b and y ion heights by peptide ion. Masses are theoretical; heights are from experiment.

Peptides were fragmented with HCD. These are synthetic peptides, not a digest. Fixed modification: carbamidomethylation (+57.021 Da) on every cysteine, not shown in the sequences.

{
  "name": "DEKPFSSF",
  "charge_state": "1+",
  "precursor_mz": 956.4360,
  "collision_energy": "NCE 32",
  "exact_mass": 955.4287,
  "mzs": [166.086,245.077,253.118,340.150,470.225,487.219,584.271,617.293,704.325,712.366,841.409],
  "intensities": [0.096,0.048,0.069,0.102,0.050,0.071,1.000,0.138,0.092,0.160,0.077],
  "annotation": ["y1","b2","y2","y3","b4","y4","y5","b5","b6","y6","y7"]
}

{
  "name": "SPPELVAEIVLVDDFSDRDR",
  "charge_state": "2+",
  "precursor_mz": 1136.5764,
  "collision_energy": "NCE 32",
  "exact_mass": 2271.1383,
  "mzs": [175.119,185.092,290.146,411.187,446.247,524.271,623.340,694.377,795.374,823.420,874.944,910.401,931.486,936.504,1025.428,1035.572,1044.534,1093.060,1148.656,1247.725,1336.649,1362.751],
  "intensities": [0.822,0.114,0.103,0.197,0.629,0.390,0.489,0.284,0.925,0.475,0.077,1.000,0.358,0.618,0.196,0.484,0.817,0.196,0.280,0.186,0.073,0.092],
  "annotation": ["y1","b2","y2","b4","y3","b5","b6","b7","y6","b8","y15++","y7","y16++","b9","y8","b10","y18++","y19++","b11","b12","y11","b13"]
}

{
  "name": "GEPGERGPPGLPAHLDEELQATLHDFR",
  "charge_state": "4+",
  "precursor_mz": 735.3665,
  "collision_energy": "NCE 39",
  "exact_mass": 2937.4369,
  "mzs": [175.119,187.071,219.111,284.124,287.640,322.187,341.146,344.182,390.685,394.706,430.225,437.214,439.212,467.723,494.254,524.265,572.791,574.273,575.285,608.309,615.317,631.315,651.322,676.839,679.839,683.311,687.357,720.367,733.381,737.352,780.363,788.405,790.894,793.894,855.416,859.442,877.416,897.942,919.937,934.438,946.469,976.479,987.501,1031.521,1040.508,1047.522,1076.027,1100.585,1215.612,1229.627,1358.670,1473.697,1586.781],
  "intensities": [0.157,0.116,0.006,0.042,0.172,1.000,0.013,0.048,0.019,0.033,0.032,0.177,0.011,0.011,0.013,0.024,0.010,0.313,0.106,0.009,0.008,0.016,0.014,0.064,0.009,0.046,0.191,0.017,0.033,0.041,0.016,0.222,0.060,0.013,0.053,0.291,0.015,0.014,0.122,0.104,0.021,0.045,0.120,0.014,0.016,0.167,0.012,0.038,0.086,0.031,0.027,0.044,0.034],
  "annotation": ["y1","b2","y3++","b3","y4++","y2","b4","y5++","b8++","y6++","y7++","y3","b9++","b10++","y8++","b11++","b12++","y4","y14+++","b13++","y10++","y16+++","b19+++","b14++","y11++","b7","y5","y19+++","b15++","y12++","b8","y6","b16++","y13++","b17++","y7","b9","y15++","b18++","b10","y16++","b19++","y8","y18++","b20++","b11","b21++","y9","b13","y10","y11","y12","y13"]
}

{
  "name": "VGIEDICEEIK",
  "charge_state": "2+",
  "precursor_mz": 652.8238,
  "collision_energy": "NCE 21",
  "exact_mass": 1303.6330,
  "mzs": [147.113,157.097,260.197,270.181,389.239,399.224,514.251,574.779,603.290,627.335,678.313,787.365,791.397,906.424,916.408,1035.466,1045.451,1148.550,1158.535,1205.572],
  "intensities": [0.295,0.119,0.190,0.369,0.078,0.355,0.249,0.656,0.191,0.151,0.611,0.051,0.313,0.774,0.047,1.000,0.128,0.116,0.123,0.324],
  "annotation": ["y1","b2","y2","b3","y3","b4","b5","y9++","y10++","b6","y5","b7","y6","y7","b8","y8","b9","y9","b10","y10"]
}

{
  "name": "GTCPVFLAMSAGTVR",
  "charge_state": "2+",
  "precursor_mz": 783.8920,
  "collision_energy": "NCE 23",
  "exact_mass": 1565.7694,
  "mzs": [175.119,274.187,319.107,375.235,416.160,432.257,503.294,515.228,590.326,624.842,662.297,704.857,721.366,755.381,775.381,792.403,846.418,905.487,977.458,1052.556,1064.490,1135.527,1151.624,1192.549,1248.677],
  "intensities": [0.052,0.041,0.310,0.053,0.050,0.186,0.133,0.219,0.308,0.622,0.250,0.848,0.386,0.017,0.620,0.761,0.142,0.588,0.100,0.502,0.035,0.019,0.069,0.017,1.000],
  "annotation": ["y1","y2","b3","y3","b4","y4","y5","b5","y6","y12++","b6","y13++","y7","y14++","b7","y8","b8","y9","b9","y10","b10","b11","y11","b12","y12"]
}

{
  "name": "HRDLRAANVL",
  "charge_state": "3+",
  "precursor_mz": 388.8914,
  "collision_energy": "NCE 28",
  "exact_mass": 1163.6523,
  "mzs": [132.102,205.101,231.170,294.167,339.693,375.212,409.194,410.730,467.752,517.286,522.278,643.389,820.454,934.497],
  "intensities": [0.140,0.005,0.008,0.021,0.043,0.026,0.098,0.086,1.000,0.046,0.006,0.010,0.004,0.016],
  "annotation": ["y1","b3++","y2","b2","b5++","b6++","b3","b7++","b8++","b9++","b4","y6","b7","b8"]
}

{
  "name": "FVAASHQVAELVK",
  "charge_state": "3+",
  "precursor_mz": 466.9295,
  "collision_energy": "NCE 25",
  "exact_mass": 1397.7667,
  "mzs": [147.113,246.181,247.144,318.181,359.265,462.269,488.308,505.785,541.304,559.345,576.822,626.356,658.413,786.472,923.531,1010.563],
  "intensities": [0.033,0.017,0.125,0.009,0.016,0.046,0.008,0.079,0.074,0.020,1.000,0.135,0.026,0.034,0.008,0.003],
  "annotation": ["y1","y2","b2","b3","y3","y8++","y4","y9++","y10++","y5","y11++","y12++","y6","y7","y8","y9"]
}

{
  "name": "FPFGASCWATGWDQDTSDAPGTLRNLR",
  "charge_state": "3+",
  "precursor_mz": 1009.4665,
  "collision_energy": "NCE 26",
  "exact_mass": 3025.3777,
  "mzs": [175.119,245.128,392.197,449.218,463.780,499.299,520.255,607.287,650.852,708.365,772.395,951.459,997.590,1001.982,1037.501,1130.541,1210.556,1254.072,1289.591,1318.101,1391.635],
  "intensities": [0.290,0.453,0.138,0.145,0.136,1.000,0.178,0.094,0.409,0.141,0.438,0.288,0.228,0.429,0.387,0.141,0.211,0.417,0.167,0.570,0.489],
  "annotation": ["y1","b2","b3","b4","y8++","y9++","b5","b6","y12++","y13++","y14++","y17++","y9","y18++","y19++","y20++","y21++","y22++","y23++","y24++","y25++"]
}